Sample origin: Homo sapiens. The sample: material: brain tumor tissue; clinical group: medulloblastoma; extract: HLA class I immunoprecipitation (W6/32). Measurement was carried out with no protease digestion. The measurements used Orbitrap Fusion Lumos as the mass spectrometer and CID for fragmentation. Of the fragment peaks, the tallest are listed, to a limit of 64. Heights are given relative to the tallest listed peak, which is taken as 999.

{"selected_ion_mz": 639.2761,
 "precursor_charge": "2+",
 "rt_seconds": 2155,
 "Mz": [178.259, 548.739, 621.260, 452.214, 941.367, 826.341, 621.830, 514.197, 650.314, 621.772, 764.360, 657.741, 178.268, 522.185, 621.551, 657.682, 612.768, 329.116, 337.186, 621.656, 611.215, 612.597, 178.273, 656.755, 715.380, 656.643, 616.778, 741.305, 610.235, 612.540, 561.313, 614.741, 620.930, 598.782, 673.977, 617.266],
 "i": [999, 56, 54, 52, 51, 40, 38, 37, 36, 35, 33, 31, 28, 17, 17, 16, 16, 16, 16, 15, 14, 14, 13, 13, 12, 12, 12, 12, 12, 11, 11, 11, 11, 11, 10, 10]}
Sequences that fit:
1) [Gln->pyro-Glu]-QPKDPTNGQM[Oxidation]Y - 99%
Formula: C54H80N14O20S; Calculated monoisotopic mass: 1276.5394 Da; Matched intensity: 20%; Organism: Homo sapiens; Residues the ladder does not order: Q1-K3, P5-T6, G8-Q9
Peak annotations: 329.116 is y2+; 337.186 is b3+; 452.214 is b4+; 514.197 is y4+; 548.739 is b10++; 611.215 is y5-NH3+; 650.314 is b6+; 764.360 is b7+; 826.341 is y7+; 941.367 is y8+